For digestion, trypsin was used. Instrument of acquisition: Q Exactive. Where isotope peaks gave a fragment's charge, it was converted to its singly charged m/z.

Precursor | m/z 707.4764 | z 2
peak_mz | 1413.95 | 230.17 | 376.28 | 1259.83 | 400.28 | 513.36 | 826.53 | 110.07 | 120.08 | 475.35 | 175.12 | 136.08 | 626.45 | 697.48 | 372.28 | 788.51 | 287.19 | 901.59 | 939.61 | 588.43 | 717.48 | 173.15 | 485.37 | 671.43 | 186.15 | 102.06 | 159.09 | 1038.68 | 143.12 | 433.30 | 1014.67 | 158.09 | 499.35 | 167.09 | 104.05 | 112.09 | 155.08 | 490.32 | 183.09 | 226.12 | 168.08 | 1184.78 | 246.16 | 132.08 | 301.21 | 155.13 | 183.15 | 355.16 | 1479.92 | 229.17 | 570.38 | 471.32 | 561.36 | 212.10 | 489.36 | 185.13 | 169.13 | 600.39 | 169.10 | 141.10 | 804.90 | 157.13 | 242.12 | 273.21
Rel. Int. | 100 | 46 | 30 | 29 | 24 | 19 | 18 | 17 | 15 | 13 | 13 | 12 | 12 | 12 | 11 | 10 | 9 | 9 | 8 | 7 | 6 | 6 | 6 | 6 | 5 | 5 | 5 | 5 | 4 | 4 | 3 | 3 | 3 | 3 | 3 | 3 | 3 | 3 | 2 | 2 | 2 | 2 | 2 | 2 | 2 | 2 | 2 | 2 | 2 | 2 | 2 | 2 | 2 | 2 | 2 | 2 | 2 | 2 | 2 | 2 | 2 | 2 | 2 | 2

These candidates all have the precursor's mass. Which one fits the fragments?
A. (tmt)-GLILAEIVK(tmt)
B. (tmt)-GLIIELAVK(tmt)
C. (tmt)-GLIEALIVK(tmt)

(tmt)-GLILAEIVK(tmt), candidate A. Matched ions (b and y): 15 for A, 11 for B and 11 for C.

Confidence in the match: 99%
Fragment annotation:
mz,ion
102.06,E immonium
230.17,tag ion
287.19,b1
372.28,a2
376.28,y1
400.28,b2
475.35,y2
485.37,a3
513.36,b3
588.43,y3
626.45,b4
697.48,b5
717.48,y4
788.51,y5
826.53,b6
901.59,y6
939.61,b7
1014.67,y7
1038.68,b8
1413.95,parent